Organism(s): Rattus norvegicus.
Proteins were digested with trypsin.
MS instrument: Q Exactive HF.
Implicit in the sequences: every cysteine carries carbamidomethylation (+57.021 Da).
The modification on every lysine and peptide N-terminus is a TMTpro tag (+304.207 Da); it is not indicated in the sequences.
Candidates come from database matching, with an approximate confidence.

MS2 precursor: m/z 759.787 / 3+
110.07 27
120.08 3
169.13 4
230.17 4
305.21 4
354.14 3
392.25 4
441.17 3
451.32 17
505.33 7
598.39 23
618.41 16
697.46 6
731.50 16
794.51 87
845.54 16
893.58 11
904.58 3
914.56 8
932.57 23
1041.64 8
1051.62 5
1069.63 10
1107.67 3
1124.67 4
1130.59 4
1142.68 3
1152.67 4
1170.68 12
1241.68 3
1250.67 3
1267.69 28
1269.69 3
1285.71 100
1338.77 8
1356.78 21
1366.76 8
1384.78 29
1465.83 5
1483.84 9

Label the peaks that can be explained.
[(451.32, "y1"), (598.39, "y2"), (697.46, "y3"), (794.51, "y4"), (893.58, "y5"), (1107.67, "y7"), (392.25, "b1"), (505.33, "b2"), (618.41, "b3"), (731.50, "b4"), (845.54, "b5"), (932.57, "b6"), (1069.63, "b7"), (1170.68, "b8"), (1285.71, "b9"), (1384.78, "b10"), (1483.84, "b11"), (914.56, "b6-H2O"), (1051.62, "b7-H2O"), (1152.67, "b8-H2O"), (1267.69, "b9-H2O"), (1366.76, "b10-H2O"), (1465.83, "b11-H2O"), (904.58, "a6"), (1041.64, "a7"), (1142.68, "a8"), (1356.78, "a10"), (354.14, "internal-HTD"), (441.17, "internal-SHTD"), (110.07, "imm. H"), (120.08, "imm. F"), (305.21, "whole tag")]

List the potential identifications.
{"SILLNSHTDVVPVFK": "99%"}

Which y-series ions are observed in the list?
y1, y2, y3, y4, y5 and y7.

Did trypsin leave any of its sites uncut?
Count: 0.

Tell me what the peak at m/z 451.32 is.
The signal at m/z 451.32 is annotated y1: the last residue (K), charge 1+.